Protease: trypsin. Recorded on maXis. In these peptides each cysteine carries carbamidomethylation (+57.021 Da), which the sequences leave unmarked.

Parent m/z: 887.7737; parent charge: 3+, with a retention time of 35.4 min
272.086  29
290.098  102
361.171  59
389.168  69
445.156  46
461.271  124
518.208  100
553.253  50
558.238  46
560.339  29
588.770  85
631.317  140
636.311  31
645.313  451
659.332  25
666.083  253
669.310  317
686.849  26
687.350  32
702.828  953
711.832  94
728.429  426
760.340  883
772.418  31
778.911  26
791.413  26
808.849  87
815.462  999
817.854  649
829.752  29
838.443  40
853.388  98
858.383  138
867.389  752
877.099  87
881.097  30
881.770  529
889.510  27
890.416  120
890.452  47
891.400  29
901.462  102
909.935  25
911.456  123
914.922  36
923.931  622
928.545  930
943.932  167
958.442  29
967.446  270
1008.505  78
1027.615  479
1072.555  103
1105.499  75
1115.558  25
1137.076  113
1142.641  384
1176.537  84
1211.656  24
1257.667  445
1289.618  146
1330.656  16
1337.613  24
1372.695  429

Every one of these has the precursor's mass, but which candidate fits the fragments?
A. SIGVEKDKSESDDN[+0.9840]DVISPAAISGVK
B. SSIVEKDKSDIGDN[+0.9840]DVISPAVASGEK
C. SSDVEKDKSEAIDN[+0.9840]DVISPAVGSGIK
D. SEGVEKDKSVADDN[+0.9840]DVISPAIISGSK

C. Matching the b and y ions to the spectrum gives 0 for A, 0 for B, 29 for C and 0 for D.

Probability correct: 99%
Annotated peaks: 272.09 = b3-H2O, 290.10 = b3, 361.17 = a4, 389.17 = b4, 445.16 = internal DN[+0.9840]DV, 461.27 = y5, 518.21 = b5, 553.25 = b10++, 560.34 = y6, 588.77 = b11++, 636.31 = b12-H2O++, 645.31 = b12++, 686.85 = y14++, 687.35 = y14++ isotope, 702.83 = b13++, 728.43 = y8, 760.34 = b14++, 778.91 = y16++, 791.41 = y23+++, 808.85 = b15-H2O++, 815.46 = y9, 817.85 = b15++, 829.75 = y24+++, 858.38 = b16-H2O++, 867.39 = b16++, 881.77 = p-H2O+++, 914.92 = b17-H2O++, 923.93 = b17++, 928.55 = y10, 958.44 = b9-H2O, 967.45 = b18++, 1008.51 = y20++, 1027.62 = y11, 1072.56 = y21++, 1105.50 = b10, 1137.08 = y22++, 1142.64 = y12, 1176.54 = b11, 1257.67 = y13, 1289.62 = b12, 1372.70 = y14